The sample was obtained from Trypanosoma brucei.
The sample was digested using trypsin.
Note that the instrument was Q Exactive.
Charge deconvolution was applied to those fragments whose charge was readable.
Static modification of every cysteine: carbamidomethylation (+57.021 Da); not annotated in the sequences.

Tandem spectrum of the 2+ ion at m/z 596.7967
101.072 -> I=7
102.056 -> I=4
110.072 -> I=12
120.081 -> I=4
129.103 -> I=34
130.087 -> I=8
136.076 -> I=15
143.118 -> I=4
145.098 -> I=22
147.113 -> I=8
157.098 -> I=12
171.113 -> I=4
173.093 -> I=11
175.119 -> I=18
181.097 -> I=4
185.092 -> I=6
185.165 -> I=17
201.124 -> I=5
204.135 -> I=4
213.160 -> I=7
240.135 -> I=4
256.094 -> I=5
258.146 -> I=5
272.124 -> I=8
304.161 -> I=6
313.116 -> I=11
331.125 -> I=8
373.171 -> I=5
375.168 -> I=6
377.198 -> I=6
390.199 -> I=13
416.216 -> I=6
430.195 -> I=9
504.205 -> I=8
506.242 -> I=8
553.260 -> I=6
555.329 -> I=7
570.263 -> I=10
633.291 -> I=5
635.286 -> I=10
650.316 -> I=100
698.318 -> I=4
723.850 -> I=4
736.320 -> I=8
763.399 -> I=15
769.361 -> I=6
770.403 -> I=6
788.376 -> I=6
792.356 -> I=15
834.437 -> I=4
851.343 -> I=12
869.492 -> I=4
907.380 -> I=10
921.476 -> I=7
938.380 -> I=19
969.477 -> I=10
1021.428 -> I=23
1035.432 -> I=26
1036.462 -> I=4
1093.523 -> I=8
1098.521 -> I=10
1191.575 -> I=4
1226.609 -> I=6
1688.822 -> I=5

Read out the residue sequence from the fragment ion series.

From precursor m/z 596.7967 and charge 2+, the neutral mass comes to 1191.579 Da.

The y series is read from the C-terminus and starts from water plus a proton (19.018):
y1 147.113: +128.095 = K
y3 390.199: +243.086 = possibly D + Q, or E + N, or G + W
y4 553.260: +163.061 = Y
y5 650.316: +97.056 = P
y6 763.399: +113.083 = L/I
y7 834.437: +71.038 = A
y8 921.476: +87.039 = S
y10 1093.523: +172.047 = possibly D + G
What remains between the final y ion and the whole peptide (MH+)? 99.06 = V

For the b series, read from the N-terminus and start from a proton (1.007):
b(n) 157.098: +156.091 = possibly R, or G + V
b(n) 272.124: +115.026 = D
b(n) 430.195: +158.071 = possibly A + S, or G + T

b 157.098 plus y 1093.523 differs from the neutral mass plus two protons by 57.03 = G

Partial sequence: VGDSALPY[243.086]K. I and L are not distinguished.

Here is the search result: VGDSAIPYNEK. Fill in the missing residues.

The gap of 243.086 is NE, calculated 243.086.
Calculated mass 1191.577 Da; observed 1191.579 Da.

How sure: 99%
Annotation: {"650.316": "y5", "129.103": "a2", "763.399": "y6", "136.076": "imm Y", "390.199": "y3", "157.098": "b2", "430.195": "b5", "331.125": "internal GDSA", "272.124": "b3", "147.113": "y1", "130.087": "y1-NH3", "1093.523": "y10", "921.476": "y8", "375.168": "internal PYN", "553.260": "y4", "258.146": "y2-H2O", "633.291": "y5-NH3", "373.171": "y3-NH3", "102.056": "imm E", "834.437": "y7"}